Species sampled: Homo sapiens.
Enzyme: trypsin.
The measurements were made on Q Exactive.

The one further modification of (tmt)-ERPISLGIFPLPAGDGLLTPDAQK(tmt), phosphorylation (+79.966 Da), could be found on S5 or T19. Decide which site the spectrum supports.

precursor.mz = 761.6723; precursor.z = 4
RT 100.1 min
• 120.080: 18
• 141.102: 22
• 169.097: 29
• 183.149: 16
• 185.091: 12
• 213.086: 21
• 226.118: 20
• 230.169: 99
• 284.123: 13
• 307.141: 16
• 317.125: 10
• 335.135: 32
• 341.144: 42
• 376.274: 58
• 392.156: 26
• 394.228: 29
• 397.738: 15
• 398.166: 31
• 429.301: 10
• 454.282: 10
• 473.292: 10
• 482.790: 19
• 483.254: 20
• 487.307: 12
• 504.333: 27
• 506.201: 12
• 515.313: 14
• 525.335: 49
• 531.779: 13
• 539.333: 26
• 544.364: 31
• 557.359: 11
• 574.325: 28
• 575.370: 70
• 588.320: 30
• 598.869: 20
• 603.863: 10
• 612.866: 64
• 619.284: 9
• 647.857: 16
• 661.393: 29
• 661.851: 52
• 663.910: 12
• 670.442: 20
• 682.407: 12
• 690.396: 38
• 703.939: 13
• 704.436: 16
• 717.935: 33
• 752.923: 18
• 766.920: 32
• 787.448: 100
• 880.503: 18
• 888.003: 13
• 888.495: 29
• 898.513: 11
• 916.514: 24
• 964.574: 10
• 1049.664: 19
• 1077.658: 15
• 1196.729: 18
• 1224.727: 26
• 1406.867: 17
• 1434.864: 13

The modified residue is S5: (tmt)-ERPIS(ph)LGIFPLPAGDGLLTPDAQK(tmt). Modification at S5 explains b8++ at 588.320, b9++ at 661.851 and b11++ at 766.920; modification at T19 does not.

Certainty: 0.99
What each peak is: {"787.448": "y5", "230.169": "tag ion", "575.370": "y3", "612.866": "b9-H3PO4++", "376.274": "y1", "661.851": "b9++", "341.144": "internal-PAGD", "690.396": "y4", "717.935": "b11-H3PO4++", "766.920": "b11++", "398.166": "internal-PAGDG", "588.320": "b8++", "169.097": "internal-PA", "661.393": "b10-H3PO4++", "394.228": "y5++", "888.495": "y6", "504.333": "y2", "1224.727": "b9-H3PO4", "539.333": "b8-H3PO4++", "916.514": "b16-H3PO4++", "141.102": "internal-PA-CO", "213.086": "internal-PD", "226.118": "internal-PAG", "482.790": "b7-H3PO4++", "120.080": "Imm-F", "397.738": "b5-H3PO4++", "1077.658": "b8-H3PO4", "515.313": "b2", "531.779": "b7++", "1434.864": "b11-H3PO4", "888.003": "b15-H3PO4++", "284.123": "internal-PDA", "185.091": "internal-PD-CO", "487.307": "y2-NH3", "557.359": "y3-H2O", "964.574": "b7-H3PO4", "454.282": "b6-H3PO4++"}